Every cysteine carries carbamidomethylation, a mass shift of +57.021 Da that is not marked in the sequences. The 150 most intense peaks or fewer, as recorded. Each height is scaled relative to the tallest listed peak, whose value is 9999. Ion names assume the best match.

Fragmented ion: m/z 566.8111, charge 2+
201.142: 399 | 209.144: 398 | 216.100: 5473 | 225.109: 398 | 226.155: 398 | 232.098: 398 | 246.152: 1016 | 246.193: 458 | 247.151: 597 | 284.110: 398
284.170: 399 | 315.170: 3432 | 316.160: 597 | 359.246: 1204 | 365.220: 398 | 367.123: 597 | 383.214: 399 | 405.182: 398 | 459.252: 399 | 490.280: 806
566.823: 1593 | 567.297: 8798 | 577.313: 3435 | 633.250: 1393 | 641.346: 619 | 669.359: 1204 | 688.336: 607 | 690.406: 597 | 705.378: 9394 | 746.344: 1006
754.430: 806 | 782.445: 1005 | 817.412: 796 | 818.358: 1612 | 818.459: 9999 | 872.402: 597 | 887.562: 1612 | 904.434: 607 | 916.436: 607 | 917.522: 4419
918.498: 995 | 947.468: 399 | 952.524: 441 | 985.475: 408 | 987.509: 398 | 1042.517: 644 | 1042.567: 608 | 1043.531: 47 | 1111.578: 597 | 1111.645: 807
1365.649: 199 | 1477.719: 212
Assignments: 246.15 y2 +AR, 359.25 y3 +L, 490.28 y4 +M, 577.31 y5 +S, 705.38 y6 +Q, 818.46 y7 +I, 917.52 y8 +V, 216.10 b2 +TN, 315.17 b3 +V, 688.34 y6-NH3
Suggested sequence: TNVIQSMLAR [99%]
Mods: none | Molecular formula: C47H85N15O15S | Calculated mass: 1131.6070 Da | Mass error: +0.5 ppm | Explained intensity: 53% | Precursor neutral mass: 1131.608 Da | Residues whose order the peaks leave open: T1-N2, A9-R10

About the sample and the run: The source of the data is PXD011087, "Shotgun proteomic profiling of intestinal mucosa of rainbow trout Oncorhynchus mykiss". Species: Oncorhynchus mykiss. Recorded for this sample: material: posterior intestinal mucosa; treatment: Yersinia ruckeri biotype 2 (A7959-11) bath exposure; time: 3 days post exposure; extract: FASP tryptic digest. The sample was digested using trypsin. Measured on TripleTOF 5600.